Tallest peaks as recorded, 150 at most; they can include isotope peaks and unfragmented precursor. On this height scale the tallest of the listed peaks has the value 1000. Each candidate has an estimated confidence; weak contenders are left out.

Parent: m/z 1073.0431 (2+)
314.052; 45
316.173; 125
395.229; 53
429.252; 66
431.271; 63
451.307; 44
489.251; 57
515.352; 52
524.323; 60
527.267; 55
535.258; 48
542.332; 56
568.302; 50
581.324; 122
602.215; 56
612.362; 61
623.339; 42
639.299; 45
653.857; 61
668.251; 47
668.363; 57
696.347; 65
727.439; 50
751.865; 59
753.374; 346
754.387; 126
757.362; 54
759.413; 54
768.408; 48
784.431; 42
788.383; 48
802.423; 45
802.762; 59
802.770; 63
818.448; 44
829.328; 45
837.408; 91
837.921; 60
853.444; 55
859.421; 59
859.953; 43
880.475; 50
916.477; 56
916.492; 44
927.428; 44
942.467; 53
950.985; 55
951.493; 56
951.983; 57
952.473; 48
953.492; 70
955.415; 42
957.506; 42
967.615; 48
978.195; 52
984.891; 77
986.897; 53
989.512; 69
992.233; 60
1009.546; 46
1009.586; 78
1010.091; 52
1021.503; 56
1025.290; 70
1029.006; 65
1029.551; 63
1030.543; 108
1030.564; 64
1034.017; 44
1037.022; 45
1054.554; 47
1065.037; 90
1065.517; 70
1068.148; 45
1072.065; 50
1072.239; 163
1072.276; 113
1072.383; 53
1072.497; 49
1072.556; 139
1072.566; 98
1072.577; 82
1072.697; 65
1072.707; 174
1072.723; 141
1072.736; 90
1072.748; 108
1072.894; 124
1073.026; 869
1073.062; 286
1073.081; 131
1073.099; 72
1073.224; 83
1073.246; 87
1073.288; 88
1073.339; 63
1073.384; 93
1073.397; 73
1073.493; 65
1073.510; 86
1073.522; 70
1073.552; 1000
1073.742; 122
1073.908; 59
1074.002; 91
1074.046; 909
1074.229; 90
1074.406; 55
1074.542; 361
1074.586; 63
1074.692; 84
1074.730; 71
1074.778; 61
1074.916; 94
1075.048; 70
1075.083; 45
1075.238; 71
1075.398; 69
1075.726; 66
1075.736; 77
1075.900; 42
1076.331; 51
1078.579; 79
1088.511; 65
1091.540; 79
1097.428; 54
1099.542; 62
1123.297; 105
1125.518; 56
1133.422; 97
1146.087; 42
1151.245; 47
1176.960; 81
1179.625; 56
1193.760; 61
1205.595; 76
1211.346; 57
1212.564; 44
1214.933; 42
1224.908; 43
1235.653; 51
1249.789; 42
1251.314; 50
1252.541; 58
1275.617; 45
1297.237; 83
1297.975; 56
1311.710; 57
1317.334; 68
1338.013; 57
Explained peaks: b3 at 316.173, y3 at 395.229, b4 at 429.252, b5-H2O at 524.323, b5 at 542.332, y5 at 581.324, y6 at 696.347, y7 at 753.374, b8-NH3 at 927.428, y17-NH3++ at 942.467, y17++ at 950.985, y17++ M+1 at 951.493, y9 at 953.492, y10 at 1054.554, b9 at 1091.540
Candidates, best first: {"LMALLNC(+57.02)QFTSIGN(+0.98)SVFTK": "98%"}
Modified residues: carbamidomethylation on C7 and deamidation on N14 | Calculated monoisotopic mass: 2144.0646 Da | Intensity explained: 10% | Bond coverage: 10 of 18 | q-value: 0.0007 | Organism: Candidatus Lokiarchaeum

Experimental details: Sample species: Candidatus Lokiarchaeum ossiferum. Recorded for this sample: material: formaldehyde-crosslinked cell lysate; treatment: anti-Lokiactin antibody pull-down; extract: immunoprecipitation, on-bead digest. For digestion, trypsin was used. Spectra from timsTOF HT.